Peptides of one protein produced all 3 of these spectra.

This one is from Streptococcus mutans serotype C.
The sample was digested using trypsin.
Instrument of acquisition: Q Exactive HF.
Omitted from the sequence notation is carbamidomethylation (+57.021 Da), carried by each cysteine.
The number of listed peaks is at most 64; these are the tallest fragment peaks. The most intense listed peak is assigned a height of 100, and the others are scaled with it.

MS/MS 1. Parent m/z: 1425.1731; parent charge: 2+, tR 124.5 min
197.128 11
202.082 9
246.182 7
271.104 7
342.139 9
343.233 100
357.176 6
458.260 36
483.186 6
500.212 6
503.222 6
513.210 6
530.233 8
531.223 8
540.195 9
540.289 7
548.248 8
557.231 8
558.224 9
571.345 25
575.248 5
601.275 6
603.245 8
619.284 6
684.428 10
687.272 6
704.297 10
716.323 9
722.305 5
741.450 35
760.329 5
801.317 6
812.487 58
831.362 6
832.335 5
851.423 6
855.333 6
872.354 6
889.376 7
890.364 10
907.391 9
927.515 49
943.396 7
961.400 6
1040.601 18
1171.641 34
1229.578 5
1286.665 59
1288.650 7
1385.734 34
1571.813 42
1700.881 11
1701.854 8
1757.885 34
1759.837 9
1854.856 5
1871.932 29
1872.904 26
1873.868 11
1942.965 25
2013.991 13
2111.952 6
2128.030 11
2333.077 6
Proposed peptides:
  NSSAGTGFNAANGEWVDMIDAGIIDPVK (high)
Assigned peaks:
197.128 11 PV internal
202.082 9 b2
246.182 7 y2
271.104 7 b3-18
342.139 9 b4-18
343.233 100 y3
357.176 6 IDAG internal
458.260 36 y4
483.186 6 ?
500.212 6 b6-18
503.222 6 ?
513.210 6 ?
530.233 8 ?
531.223 8 ?
540.195 9 ?
540.289 7 ?
548.248 8 ?
557.231 8 b7-18
558.224 9 ?
571.345 25 y5
575.248 5 b7
601.275 6 ?
603.245 8 ?
619.284 6 ?
684.428 10 y6
687.272 6 ?
704.297 10 b8-18
716.323 9 ?
722.305 5 b8
741.450 35 y7
760.329 5 ?
801.317 6 ?
812.487 58 y8
831.362 6 ?
832.335 5 ?
851.423 6 ?
855.333 6 ?
872.354 6 ?
889.376 7 b10-18
890.364 10 b10-17
907.391 9 b10
927.515 49 y9
943.396 7 ?
961.400 6 b11-17
1040.601 18 y10
1171.641 34 y11
1229.578 5 ?
1286.665 59 y12
1288.650 7 ?
1385.734 34 y13
1571.813 42 y14
1700.881 11 ?
1701.854 8 ?
1757.885 34 y16
1759.837 9 ?
1854.856 5 ?
1871.932 29 y17
1872.904 26 ?
1873.868 11 ?
1942.965 25 y18
2013.991 13 y19
2111.952 6 ?
2128.030 11 y20
2333.077 6 ?

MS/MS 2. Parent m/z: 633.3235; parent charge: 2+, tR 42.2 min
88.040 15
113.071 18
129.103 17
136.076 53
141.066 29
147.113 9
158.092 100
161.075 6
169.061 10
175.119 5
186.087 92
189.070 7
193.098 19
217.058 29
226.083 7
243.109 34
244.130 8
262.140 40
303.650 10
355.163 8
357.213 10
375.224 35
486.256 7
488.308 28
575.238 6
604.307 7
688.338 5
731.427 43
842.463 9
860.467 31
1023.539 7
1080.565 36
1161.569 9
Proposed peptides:
  NAGYEGSVIIDK (high)
Assigned peaks:
88.040 15 imm(D)
113.071 18 ?
129.103 17 y1-18
136.076 53 imm(Y)
141.066 29 ?
147.113 9 y1
158.092 100 a2
161.075 6 ?
169.061 10 b2-17
175.119 5 ?
186.087 92 b2
189.070 7 ?
193.098 19 ?
217.058 29 ?
226.083 7 b3-17
243.109 34 b3
244.130 8 y2-18
262.140 40 y2
303.650 10 ?
355.163 8 ?
357.213 10 y3-18
375.224 35 y3
486.256 7 ?
488.308 28 y4
575.238 6 ?
604.307 7 ?
688.338 5 ?
731.427 43 y7
842.463 9 y8-18
860.467 31 y8
1023.539 7 y9
1080.565 36 y10
1161.569 9 ?

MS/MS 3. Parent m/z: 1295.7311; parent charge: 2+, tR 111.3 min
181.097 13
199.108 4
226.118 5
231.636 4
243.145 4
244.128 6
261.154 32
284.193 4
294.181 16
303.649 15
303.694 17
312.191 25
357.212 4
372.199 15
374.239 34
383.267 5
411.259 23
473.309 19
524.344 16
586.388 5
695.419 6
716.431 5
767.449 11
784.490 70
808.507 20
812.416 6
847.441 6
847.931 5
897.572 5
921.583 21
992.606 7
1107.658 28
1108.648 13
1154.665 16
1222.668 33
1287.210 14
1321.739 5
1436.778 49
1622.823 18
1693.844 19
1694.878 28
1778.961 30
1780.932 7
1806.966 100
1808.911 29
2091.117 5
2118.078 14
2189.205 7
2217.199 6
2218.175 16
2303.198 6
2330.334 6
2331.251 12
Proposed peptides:
  TNRPLLIIADDVDGEALPTLVLNK (high)
Assigned peaks:
181.097 13 PT-18 internal
199.108 4 PT internal
226.118 5 ?
231.636 4 ?
243.145 4 y2-18
244.128 6 y2-17
261.154 32 y2
284.193 4 ?
294.181 16 LPT-18 internal
303.649 15 ?
303.694 17 ?
312.191 25 LPT internal
357.212 4 y3-17
372.199 15 b3
374.239 34 y3
383.267 5 ?
411.259 23 PTLV internal
473.309 19 y4
524.344 16 PTLVL internal
586.388 5 y5
695.419 6 b6
716.431 5 ?
767.449 11 ?
784.490 70 y7
808.507 20 b7
812.416 6 ?
847.441 6 b16(2+)
847.931 5 ?
897.572 5 y8
921.583 21 b8
992.606 7 b9
1107.658 28 b10
1108.648 13 ?
1154.665 16 y11
1222.668 33 b11
1287.210 14 prec-17(2+)
1321.739 5 b12
1436.778 49 b13
1622.823 18 b15
1693.844 19 b16
1694.878 28 ?
1778.961 30 a17
1780.932 7 ?
1806.966 100 b17
1808.911 29 ?
2091.117 5 ?
2118.078 14 ?
2189.205 7 a21
2217.199 6 b21
2218.175 16 ?
2303.198 6 ?
2330.334 6 b22
2331.251 12 ?

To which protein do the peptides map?
Chaperonin GroEL (groEL, Q8CWW6).

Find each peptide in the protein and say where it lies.
TNRPLLIIADDVDGEALPTLVLNK (241-264), NAGYEGSVIIDK (454-465), NSSAGTGFNAANGEWVDMIDAGIIDPVK (468-495).

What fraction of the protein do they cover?
The sequence coverage is 64 of 542 residues, equal to 12%.